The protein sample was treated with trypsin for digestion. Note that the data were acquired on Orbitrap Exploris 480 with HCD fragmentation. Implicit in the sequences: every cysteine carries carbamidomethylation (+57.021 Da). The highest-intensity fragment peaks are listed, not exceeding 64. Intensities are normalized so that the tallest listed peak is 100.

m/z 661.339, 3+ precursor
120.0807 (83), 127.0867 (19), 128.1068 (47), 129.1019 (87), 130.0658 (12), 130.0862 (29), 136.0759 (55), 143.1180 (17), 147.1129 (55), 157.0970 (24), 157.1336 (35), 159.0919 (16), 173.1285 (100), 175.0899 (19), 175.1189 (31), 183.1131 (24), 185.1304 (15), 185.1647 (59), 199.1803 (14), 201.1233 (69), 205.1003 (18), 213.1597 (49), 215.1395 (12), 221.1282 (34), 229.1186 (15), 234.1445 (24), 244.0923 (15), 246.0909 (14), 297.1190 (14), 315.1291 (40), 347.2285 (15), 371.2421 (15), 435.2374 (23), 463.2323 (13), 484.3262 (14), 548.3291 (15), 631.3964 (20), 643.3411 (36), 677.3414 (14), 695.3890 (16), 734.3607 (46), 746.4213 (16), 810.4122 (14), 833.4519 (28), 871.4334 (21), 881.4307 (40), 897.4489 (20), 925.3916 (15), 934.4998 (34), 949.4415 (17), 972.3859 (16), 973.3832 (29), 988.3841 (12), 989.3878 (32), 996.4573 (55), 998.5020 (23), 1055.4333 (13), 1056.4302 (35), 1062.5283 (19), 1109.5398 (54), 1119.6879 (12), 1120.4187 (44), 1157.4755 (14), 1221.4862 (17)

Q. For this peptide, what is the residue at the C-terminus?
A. R, arginine.

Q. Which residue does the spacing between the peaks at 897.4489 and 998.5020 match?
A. The gap comes to 101.0531. The residue that fits is threonine (T), residue mass 101.0477.

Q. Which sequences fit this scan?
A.
1) ALKEWNELTSDFIIM(ox)R (prob. 0.99)

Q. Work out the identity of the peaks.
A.
mz,ion
120.08,immonium F
157.13,a2
159.09,immonium W
175.12,y1
185.13,b2
371.24,y3-CH4SO
435.24,y3
484.33,y4-CH4SO
548.33,y4
631.40,y5-CH4SO
695.39,y5
746.42,y6-CH4SO
810.41,y6
833.45,y7-CH4SO
871.43,b7
897.45,y7
934.50,y8-CH4SO
998.50,y8
Probably mixed in: IVLDFGSGINMR (2+), giving b2 213.16, y6 677.34, y7 734.36, y8 881.43, y9 996.46, y10 1109.54